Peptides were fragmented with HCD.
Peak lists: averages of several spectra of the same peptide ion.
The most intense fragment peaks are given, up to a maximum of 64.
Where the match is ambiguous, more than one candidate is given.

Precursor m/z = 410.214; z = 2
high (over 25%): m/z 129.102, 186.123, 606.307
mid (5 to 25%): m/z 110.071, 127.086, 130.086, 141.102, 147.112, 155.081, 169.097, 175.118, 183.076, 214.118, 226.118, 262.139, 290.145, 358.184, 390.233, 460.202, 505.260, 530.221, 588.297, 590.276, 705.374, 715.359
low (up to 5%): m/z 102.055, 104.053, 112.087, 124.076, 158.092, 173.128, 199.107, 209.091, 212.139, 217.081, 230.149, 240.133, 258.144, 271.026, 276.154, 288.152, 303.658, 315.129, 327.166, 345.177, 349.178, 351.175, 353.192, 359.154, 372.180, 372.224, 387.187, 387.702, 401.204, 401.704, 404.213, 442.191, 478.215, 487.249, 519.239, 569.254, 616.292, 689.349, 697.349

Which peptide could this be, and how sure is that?
NVTDKDK
Reliability: 0.99

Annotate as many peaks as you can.
129.102: y1-H2O
130.086: y1-NH3
147.112: y1
186.123: a2
214.118: b2
217.081: int TD
262.139: y2
303.658: y5^2+
327.166: int TDK-H2O
345.177: int TDK
353.192: y6^2+
359.154: int DKD
372.224: y3-H2O
390.233: y3
401.204: precursor-H2O^2+
401.704: precursor-NH3^2+
460.202: int TDKD
487.249: y4-H2O
505.260: y4
588.297: y5-H2O
606.307: y5
705.374: y6

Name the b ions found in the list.
b2.

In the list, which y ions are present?
y1, y2, y3, y4, y5 and y6.

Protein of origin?
Ubiquinone/menaquinone biosynthesis C-methyltransferase UbiE (ubiE, P0A887), residues 145 to 151.